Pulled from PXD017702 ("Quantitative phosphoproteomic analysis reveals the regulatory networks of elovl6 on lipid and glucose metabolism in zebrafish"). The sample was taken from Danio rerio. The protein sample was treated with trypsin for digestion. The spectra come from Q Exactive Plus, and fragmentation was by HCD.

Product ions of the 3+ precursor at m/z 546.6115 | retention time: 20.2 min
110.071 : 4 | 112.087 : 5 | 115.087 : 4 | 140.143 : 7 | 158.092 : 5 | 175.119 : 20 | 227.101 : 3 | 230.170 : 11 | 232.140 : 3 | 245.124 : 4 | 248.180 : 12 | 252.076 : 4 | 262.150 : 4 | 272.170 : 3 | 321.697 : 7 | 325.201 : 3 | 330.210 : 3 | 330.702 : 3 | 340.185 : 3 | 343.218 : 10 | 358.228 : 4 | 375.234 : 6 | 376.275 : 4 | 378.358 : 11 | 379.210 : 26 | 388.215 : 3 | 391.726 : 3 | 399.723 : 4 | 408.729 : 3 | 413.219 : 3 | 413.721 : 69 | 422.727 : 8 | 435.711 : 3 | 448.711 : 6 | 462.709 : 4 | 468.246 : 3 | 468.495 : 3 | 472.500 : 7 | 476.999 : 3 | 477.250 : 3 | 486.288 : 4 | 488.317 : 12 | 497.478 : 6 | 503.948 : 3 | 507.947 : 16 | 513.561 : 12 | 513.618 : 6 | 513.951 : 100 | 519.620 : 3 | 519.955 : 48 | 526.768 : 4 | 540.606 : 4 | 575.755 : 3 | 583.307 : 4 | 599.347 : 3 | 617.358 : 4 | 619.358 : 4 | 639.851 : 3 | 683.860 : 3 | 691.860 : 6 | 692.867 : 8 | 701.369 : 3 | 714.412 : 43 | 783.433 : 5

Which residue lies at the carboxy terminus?
The residue is arginine (R).

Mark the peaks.
513.951: prec-H3PO4+++, 413.721: b5-H3PO4++, 714.412: y6, 379.210: b4++, 175.119: y1, 488.317: y4, 230.170: tag ion, 321.697: b3++, 375.234: y3, 783.433: y7-H3PO4, 158.092: y1-NH3, 112.087: imm R-NH3, 462.709: b5++, 358.228: b1, 526.768: b7-H3PO4++, 583.307: b8-H3PO4++, 540.606: prec-H2O+++, 617.358: y5, 262.150: y2, 486.288: b2, 245.124: y2-NH3, 575.755: b7++, 599.347: y5-H2O, 227.101: PE internal, 340.185: PEL internal, 639.851: b9-H3PO4++

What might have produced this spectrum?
{"[+229.1629]-QQRDS[+79.9663]PELLSR": "99%"}

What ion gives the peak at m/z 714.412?
m/z: 714.412 | Ion: y6 | Description: the last 6 residues (PELLSR), charge 1+

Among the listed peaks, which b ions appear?
b1, b2, b3, b4, b5 and b7.